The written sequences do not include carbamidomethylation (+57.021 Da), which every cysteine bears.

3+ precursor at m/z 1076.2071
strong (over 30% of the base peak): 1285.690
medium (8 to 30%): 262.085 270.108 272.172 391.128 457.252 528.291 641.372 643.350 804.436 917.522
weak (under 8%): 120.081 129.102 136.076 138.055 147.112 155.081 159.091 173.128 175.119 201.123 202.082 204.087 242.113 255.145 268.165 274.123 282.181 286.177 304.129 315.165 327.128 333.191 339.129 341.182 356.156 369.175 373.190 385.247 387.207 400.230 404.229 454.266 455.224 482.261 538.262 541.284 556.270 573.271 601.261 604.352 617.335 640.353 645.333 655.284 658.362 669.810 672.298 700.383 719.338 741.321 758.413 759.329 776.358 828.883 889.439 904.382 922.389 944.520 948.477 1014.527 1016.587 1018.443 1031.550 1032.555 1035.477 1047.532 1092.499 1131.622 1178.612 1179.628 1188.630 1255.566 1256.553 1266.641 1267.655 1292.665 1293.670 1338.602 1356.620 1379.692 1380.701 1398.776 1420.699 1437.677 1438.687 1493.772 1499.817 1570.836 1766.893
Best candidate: M(ox)NEPLASYLGYTVNSATIPGDVLYIAGQPR (0.99)
Mods: oxidation on M1
Elemental formula: C144H224N36O46S
Error: -0.7 ppm
Cleavages seen: 25 of 29
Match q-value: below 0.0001
Organism: Mus musculus
Observed mass: 3225.599 Da
Interpreted peaks: imm Y (136.076) | int PG (155.081) | int TV-CO (173.128) | y1 (175.119) | int TV (201.123) | int NS (202.082) | y2-NH3 (255.145) | b2 (262.085) | int IPG (268.165) | int PGD (270.108) | y2 (272.172) | int PLA (282.181) | int ATI (286.177) | int TVN (315.165) | b3-CH4SO (327.128) | int PGDV (369.175) | b3 (391.128) | y3 (400.230) | y4 (457.252) | int PGDVL (482.261) | y5 (528.291) | a5 (573.271) | b5 (601.261) | y6 (641.372) | y12²⁺ (643.350) | b6-NH3 (655.284) | b6 (672.298) | b7-H2O (741.321) | b7 (759.329) | y7 (804.436) | b8-H2O (904.382) | y8 (917.522) | b8 (922.389) | y9 (1016.587) | b9-NH3 (1018.443) | b9 (1035.477) | b10 (1092.499) | y10 (1131.622) | y11 (1188.630) | b11 (1255.566) | y12 (1285.690) | b12-H2O (1338.602) | b12 (1356.620) | y13 (1398.776) | b13-H2O (1437.677) | b13-H2O M+1 (1438.687) | y14 (1499.817) | y15 (1570.836)

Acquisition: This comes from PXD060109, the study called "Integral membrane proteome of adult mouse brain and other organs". The sample under study is from Mus musculus. Recorded for this sample: genotype: wild type; material: spleen; extract: integral membrane fraction (carbonate-extracted); time: adult. Digested with trypsin.